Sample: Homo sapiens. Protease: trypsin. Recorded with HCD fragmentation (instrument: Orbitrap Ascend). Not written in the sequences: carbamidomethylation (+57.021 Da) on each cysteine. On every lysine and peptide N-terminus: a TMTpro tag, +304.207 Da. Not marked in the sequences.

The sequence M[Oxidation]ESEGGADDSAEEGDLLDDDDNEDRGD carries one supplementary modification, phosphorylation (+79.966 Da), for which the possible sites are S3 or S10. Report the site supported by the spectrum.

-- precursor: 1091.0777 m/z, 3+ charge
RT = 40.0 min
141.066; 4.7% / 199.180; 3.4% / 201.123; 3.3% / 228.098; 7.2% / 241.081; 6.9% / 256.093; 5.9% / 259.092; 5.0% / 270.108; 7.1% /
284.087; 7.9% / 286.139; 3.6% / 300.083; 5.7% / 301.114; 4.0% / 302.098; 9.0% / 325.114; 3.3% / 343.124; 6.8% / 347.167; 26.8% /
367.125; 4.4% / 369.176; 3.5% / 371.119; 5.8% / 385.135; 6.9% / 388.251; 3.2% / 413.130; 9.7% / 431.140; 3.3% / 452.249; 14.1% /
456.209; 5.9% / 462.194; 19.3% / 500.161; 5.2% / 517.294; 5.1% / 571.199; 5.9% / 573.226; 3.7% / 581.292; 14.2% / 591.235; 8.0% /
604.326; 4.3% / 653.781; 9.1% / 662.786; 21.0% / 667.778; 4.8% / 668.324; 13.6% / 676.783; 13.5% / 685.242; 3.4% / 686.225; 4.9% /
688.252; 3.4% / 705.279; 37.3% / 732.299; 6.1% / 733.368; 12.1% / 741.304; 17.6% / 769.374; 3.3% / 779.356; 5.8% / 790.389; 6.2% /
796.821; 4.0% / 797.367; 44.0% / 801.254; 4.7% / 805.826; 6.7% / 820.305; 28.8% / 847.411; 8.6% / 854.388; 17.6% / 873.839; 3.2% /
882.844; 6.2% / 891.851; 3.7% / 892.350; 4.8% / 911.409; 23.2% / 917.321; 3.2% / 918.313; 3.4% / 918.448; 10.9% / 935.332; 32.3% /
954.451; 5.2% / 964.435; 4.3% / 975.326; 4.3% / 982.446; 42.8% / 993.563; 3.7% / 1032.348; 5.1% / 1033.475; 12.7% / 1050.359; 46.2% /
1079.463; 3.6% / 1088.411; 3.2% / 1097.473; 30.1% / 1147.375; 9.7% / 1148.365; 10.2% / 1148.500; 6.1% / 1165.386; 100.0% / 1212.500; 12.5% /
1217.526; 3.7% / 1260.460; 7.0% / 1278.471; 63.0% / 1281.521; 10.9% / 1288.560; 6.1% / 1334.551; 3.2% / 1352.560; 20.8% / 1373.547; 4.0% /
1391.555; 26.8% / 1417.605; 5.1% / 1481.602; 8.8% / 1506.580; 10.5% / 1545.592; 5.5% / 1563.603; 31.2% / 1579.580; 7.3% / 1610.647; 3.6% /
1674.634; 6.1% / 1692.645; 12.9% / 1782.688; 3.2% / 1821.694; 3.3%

It is S10, and not S3, that fits b4 at 797.367, b7 at 982.446 and b8 at 1097.473. The answer is S10, corresponding to M[Oxidation]ESEGGADDS[Phospho]AEEGDLLDDDDNEDRGD.

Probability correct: 99%
Peak identities:
- y10, 1165.39
- y11, 1278.47
- y9, 1050.36
- b4, 797.37
- b7, 982.45
- y6, 705.28
- y8, 935.33
- y14, 1563.60
- b8, 1097.47
- y7, 820.31
- y12, 1391.56
- y3, 347.17
- b6, 911.41
- b11-H3PO4, 1352.56
- y4, 462.19
- b5, 854.39
- b2, 581.29
- b1, 452.25
- b3, 668.32
- y15, 1692.65
- b8-CH4SO, 1033.48
- b9, 1212.50
- b4-CH4SO, 733.37
- b7-CH4SO, 918.45
- b10-H3PO4, 1281.52
- y13, 1506.58
- y10-NH3, 1148.37
- y10-H2O, 1147.38
- internal ADD, 302.10
- b12-H3PO4, 1481.60
- b6-CH4SO, 847.41
- y5, 591.24
- b12, 1579.58
- y11-H2O, 1260.46
- internal EE-H2O, 241.08
- b5-CH4SO, 790.39
- b9-CH4SO, 1148.50
- y15-H2O, 1674.63
- b4-H2O, 779.36
- y14-H2O, 1545.59
- a7, 954.45
- b2-CH4SO, 517.29
- y9-H2O, 1032.35
- internal EE, 259.09
- b7-H2O, 964.44
- b3-CH4SO, 604.33
- internal GGAD, 301.11
- y12-H2O, 1373.55
- y5-H2O, 573.23
- b8-H2O, 1079.46
- internal GDL, 286.14
- b13-H3PO4, 1610.65
- y6-NH3, 688.25
- y8-NH3, 918.31
- y16, 1821.69
- internal EEGD, 431.14
- a4, 769.37
- b15-H3PO4, 1782.69
- y8-H2O, 917.32